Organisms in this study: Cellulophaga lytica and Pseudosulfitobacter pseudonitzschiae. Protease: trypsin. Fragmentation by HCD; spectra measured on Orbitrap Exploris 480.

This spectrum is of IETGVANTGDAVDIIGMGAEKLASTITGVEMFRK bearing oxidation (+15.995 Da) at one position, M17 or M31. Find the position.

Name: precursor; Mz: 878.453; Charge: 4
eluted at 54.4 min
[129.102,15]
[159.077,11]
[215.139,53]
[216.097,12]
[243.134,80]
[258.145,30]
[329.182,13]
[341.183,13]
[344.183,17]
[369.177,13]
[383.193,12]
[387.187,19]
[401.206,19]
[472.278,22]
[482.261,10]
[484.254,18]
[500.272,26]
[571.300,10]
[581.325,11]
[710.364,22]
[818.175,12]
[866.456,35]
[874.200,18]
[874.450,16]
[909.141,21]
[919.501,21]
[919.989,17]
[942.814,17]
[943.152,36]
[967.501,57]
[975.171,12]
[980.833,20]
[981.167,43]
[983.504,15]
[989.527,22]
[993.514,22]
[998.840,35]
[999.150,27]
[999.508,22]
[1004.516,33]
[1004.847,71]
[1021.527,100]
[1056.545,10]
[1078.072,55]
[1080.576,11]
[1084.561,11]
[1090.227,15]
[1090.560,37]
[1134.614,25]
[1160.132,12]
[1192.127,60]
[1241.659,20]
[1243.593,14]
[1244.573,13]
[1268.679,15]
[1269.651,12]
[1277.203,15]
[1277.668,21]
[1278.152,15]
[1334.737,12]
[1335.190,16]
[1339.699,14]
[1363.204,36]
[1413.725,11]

When tested against y5 at 710.364, y7 at 866.456 and y8 at 967.501, the placement at M17 holds and the placement at M31 does not. The site turns out to be M17: IETGVANTGDAVDIIGM[Oxidation]GAEKLASTITGVEMFRK.

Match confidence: confident, 99%
Ions assigned: {"1021.53": "y19²⁺", "243.13": "b2", "1004.85": "y29³⁺ M+1", "1192.13": "y22²⁺", "967.50": "y8", "1078.07": "y20²⁺", "215.14": "a2", "981.17": "y28³⁺ M+1", "1090.56": "y32³⁺ M+1", "943.15": "y27³⁺ M+1", "1363.20": "y26²⁺", "866.46": "y7", "1004.52": "y29³⁺", "258.15": "EK internal", "500.27": "b5", "1134.61": "y21²⁺", "472.28": "a5", "989.53": "y19-CH4SO²⁺", "710.36": "y5", "919.50": "y17²⁺", "909.14": "y26³⁺", "980.83": "y28³⁺", "1241.66": "y23²⁺", "401.21": "b4", "387.19": "ETGV internal", "874.20": "p-NH3⁴⁺", "484.25": "y8²⁺", "344.18": "b3", "942.81": "y27³⁺", "874.45": "p-NH3⁴⁺ M+1", "129.10": "y1-H2O", "1268.68": "y11", "1090.23": "y32³⁺", "1243.59": "b13", "1339.70": "y12", "329.18": "AEK internal", "383.19": "b4-H2O", "1160.13": "y22-CH4SO²⁺", "216.10": "NT internal", "581.33": "y4", "1413.73": "y27²⁺", "159.08": "TG internal", "1056.55": "y31³⁺", "482.26": "b5-H2O"}